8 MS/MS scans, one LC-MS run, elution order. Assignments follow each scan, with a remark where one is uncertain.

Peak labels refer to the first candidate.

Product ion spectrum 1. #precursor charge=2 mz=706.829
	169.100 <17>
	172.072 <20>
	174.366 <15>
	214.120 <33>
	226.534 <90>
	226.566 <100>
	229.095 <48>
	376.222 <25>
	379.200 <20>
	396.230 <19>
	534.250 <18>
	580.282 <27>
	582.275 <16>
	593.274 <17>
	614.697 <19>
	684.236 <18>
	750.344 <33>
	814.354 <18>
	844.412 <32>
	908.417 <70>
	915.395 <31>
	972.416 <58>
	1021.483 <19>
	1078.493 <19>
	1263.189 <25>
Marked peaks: 214.120 [b2]; 229.095 [internal-NGG]; 376.222 [y4]; 534.250 [y11-H2O++]; 580.282 [y6]; 814.354 [y8]; 908.417 [y10-CH4SO]; 915.395 [y9]; 972.416 [y10]
First choice: VNGGLGTSM[Oxidation]GM[Oxidation]TGAK
Match confidence: probable, 90%
Bond coverage: 6 of 14

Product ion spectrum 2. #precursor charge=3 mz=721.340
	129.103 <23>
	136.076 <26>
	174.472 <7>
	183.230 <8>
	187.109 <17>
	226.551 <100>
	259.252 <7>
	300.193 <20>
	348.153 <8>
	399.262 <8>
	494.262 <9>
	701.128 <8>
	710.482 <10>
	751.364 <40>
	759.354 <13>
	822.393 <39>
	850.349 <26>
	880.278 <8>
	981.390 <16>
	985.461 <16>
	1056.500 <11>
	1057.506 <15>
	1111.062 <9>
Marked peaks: 129.103 [y1-H2O]; 136.076 [imm. Y]; 348.153 [internal-AEF]; 494.262 [y4]; 751.364 [y7]; 759.354 [b9]; 822.393 [y8]; 985.461 [y9]; 1056.500 [y10]
First choice: AKDGAGSATLSM[Oxidation]AYAGAEFAEK
Match confidence: probable, 90%
Bond coverage: 6 of 21

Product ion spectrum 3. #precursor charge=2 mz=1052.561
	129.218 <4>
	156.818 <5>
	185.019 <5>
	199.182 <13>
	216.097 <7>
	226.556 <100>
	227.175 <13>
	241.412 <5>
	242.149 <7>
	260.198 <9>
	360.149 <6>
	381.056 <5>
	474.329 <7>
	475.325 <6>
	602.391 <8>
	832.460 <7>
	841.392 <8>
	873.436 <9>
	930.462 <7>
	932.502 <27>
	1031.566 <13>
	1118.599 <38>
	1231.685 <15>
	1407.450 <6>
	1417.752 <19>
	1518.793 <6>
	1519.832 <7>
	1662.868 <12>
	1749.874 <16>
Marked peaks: 199.182 [a2]; 216.097 [internal-QS]; 227.175 [b2]; 242.149 [internal-LQ]; 260.198 [y2]; 360.149 [internal-QSGS]; 474.329 [y4]; 602.391 [y6]; 873.436 [b9]; 930.462 [y19-H2O++]; 932.502 [y9]; 1031.566 [y10]; 1118.599 [y11]; 1231.685 [y12]; 1417.752 [y14]; 1518.793 [y15]; 1662.868 [y17]; 1749.874 [y18]
First choice: ILQSGSTGEISVTNDGATILK
Match confidence: secure, 99%
Bond coverage: 12 of 20

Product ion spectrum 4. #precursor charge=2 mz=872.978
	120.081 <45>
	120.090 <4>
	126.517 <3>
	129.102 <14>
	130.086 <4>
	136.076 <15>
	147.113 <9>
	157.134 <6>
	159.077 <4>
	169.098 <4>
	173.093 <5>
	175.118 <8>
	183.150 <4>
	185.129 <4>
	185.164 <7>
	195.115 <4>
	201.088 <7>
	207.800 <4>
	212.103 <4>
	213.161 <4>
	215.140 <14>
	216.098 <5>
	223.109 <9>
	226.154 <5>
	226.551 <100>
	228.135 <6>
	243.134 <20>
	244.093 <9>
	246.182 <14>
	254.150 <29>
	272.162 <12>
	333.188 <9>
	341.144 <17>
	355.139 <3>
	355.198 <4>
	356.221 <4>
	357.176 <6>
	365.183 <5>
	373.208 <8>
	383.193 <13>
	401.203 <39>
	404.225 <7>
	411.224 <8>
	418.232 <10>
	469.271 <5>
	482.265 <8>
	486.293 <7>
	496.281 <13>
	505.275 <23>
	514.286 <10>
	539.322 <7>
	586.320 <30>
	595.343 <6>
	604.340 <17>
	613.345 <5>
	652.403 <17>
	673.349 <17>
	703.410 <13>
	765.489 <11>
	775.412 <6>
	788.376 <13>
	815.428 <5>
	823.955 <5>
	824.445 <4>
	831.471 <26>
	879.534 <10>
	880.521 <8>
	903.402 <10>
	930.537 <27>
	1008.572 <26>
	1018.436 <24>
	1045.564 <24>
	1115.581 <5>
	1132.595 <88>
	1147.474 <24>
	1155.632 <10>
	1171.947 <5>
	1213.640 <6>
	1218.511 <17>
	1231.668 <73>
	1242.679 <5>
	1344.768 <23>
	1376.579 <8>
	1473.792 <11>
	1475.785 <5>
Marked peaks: 159.077 [b2]; 173.093 [internal-TA]; 175.118 [y1]; 185.164 [internal-IV-CO]; 213.161 [internal-IV]; 215.140 [internal-TI]; 228.135 [internal-VQ]; 243.134 [internal-IE]; 254.150 [b3-H2O]; 272.162 [b3]; 333.188 [y3]; 356.221 [internal-IEI]; 373.208 [a4]; 383.193 [b4-H2O]; 401.203 [b4]; 404.225 [y4]; 486.293 [a5]; 496.281 [b5-H2O]; 505.275 [y5]; 514.286 [b5]; 595.343 [b6-H2O]; 604.340 [y6]; 703.410 [y7]; 831.471 [y8]; 930.537 [y9]; 1045.564 [y10]; 1115.581 [y11-NH3]; 1132.595 [y11]; 1213.640 [y12-H2O]; 1231.668 [y12]; 1473.792 [y14]
First choice: GTIEIVSDVQVVTAGTR
Match confidence: secure, 99%
Bond coverage: 14 of 16
Apparently also in the isolation window: KPIEAILNEFSGTAEDDDSPAGDVK (3+), giving 147.113 [y1]; 226.154 [b2]; 246.182 [y2]; 418.232 [y4]; 539.322 [b5]; 586.320 [y6]; 652.403 [b6]; 673.349 [y7]; 765.489 [b7]; 788.376 [y8]; 879.534 [b8]; 903.402 [y9]; 1008.572 [b9]; 1018.436 [y10]; 1147.474 [y11]; 1218.511 [y12]; 1242.679 [b11]; 1376.579 [y14]

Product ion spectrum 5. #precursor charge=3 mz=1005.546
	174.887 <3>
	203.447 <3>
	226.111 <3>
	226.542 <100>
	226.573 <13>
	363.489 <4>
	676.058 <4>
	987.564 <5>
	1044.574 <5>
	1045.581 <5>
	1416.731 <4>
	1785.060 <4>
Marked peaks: 987.564 [y9]; 1044.574 [y10]; 1045.581 [b10]; 1416.731 [y14]
First choice: GYTGKPINTIVNIGIGGSDLGPVMVTEALK
Match confidence: uncertain, 60%
Other candidates: something unlisted [uncertain, 40%]

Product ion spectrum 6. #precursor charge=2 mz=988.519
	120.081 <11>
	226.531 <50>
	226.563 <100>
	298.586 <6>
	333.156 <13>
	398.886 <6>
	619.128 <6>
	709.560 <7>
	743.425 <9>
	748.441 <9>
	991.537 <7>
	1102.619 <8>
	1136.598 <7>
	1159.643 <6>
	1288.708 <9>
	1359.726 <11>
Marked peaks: 120.081 [imm. F]; 333.156 [b3]; 748.441 [y6]; 1102.619 [y10]; 1288.708 [y12]; 1359.726 [y13]
First choice: NAFNAVAGEIPGSPIFIMK
Match confidence: probable, 90%
Bond coverage: 5 of 18

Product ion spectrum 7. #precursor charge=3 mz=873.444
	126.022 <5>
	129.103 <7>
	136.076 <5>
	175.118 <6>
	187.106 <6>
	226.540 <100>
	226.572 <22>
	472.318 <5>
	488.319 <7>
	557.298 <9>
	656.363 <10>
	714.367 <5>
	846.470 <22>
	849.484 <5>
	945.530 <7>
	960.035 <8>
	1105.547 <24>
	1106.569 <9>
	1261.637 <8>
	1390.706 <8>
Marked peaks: 175.118 [y1]; 488.319 [y4]; 557.298 [b6]; 656.363 [b7]; 846.470 [y7]; 945.530 [y8]; 1105.547 [y9]; 1261.637 [y11]; 1390.706 [y12]
First choice: VTDGALVVVDC[Carbamidomethyl]VEGVC[Carbamidomethyl]VQTETVLR
Match confidence: probable, 90%
Bond coverage: 9 of 23

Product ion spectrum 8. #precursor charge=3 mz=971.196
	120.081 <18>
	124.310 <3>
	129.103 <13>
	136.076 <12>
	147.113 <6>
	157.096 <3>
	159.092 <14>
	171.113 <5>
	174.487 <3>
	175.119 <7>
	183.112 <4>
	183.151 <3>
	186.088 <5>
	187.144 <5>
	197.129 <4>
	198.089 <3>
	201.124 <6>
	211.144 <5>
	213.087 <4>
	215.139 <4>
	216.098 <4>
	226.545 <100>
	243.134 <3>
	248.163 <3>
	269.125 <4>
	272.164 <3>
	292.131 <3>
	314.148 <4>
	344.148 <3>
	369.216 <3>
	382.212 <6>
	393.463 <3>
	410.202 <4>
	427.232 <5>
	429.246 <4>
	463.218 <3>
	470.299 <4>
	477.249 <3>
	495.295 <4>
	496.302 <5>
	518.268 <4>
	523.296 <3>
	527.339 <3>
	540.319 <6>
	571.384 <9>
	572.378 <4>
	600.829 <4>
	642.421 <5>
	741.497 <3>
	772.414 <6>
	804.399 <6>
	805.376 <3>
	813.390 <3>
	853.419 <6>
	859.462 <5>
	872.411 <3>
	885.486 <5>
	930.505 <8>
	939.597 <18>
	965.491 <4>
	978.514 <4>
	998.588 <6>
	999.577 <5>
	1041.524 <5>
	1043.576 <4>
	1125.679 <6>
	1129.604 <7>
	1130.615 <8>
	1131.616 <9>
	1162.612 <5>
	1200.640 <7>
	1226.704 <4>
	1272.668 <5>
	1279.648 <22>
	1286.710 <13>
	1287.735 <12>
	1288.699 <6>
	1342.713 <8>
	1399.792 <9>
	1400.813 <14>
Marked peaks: 129.103 [y1-H2O]; 147.113 [y1]; 159.092 [imm. W]; 248.163 [y2]; 470.299 [y9++]; 527.339 [b5]; 571.384 [y5]; 600.829 [b11++]; 642.421 [y6]; 741.497 [y7]; 772.414 [b7]; 885.486 [b8]; 939.597 [y9]; 998.588 [b9]; 1125.679 [y10]; 1200.640 [b11]; 1226.704 [y11]; 1342.713 [b13]
First choice: RGTIVMNLLSDAAQSQTWPTVAPLITK
Match confidence: secure, 99%
Bond coverage: 14 of 26

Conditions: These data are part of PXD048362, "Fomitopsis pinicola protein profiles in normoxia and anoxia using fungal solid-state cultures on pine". The sample originates from Fomitopsis pinicola. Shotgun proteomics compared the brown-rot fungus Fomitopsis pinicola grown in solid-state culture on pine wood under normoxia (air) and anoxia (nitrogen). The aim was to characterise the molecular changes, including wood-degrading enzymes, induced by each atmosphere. Protease for the digest: trypsin. The peptides were measured on Orbitrap Exploris 480.